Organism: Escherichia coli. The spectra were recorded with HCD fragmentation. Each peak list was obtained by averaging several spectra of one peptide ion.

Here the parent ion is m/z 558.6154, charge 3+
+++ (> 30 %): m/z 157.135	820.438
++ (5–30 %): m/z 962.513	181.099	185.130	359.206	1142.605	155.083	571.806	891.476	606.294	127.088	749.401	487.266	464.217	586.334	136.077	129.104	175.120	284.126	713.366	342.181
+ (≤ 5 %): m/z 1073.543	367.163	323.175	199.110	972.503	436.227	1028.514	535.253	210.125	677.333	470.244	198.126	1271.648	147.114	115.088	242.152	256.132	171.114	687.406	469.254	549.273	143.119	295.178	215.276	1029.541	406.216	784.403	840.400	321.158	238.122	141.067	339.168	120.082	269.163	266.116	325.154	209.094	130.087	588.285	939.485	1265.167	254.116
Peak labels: 175.120 -> y1; 359.206 -> y3; 487.266 -> y4; 586.334 -> y5; 749.401 -> y6; 820.438 -> y7; 891.476 -> y8; 962.513 -> y9; 185.130 -> b2; 242.152 -> b3; 342.181 -> y3-NH3; 469.254 -> y4-H2O; 470.244 -> y4-NH3; 1142.605 -> y11-CH4SO; 1271.648 -> y12-CH4SO; 157.135 -> a2; 127.088 -> int. GP-CO; 143.119 -> int. LG-CO; 155.083 -> int. GP; 171.114 -> int. LG; 266.116 -> int. GPE-H2O; 284.126 -> int. GPE; 136.077 -> imm. Y
Candidate: ALGPEPM(ox)AAAYVQPSR (prob. 95%)
Monoisotopic mass: 1672.8243 Da
Explained intensity: 67%
Bond coverage: 10 of 15
Order not shown by the fragments: A1-L2, P4-M7, P14-S15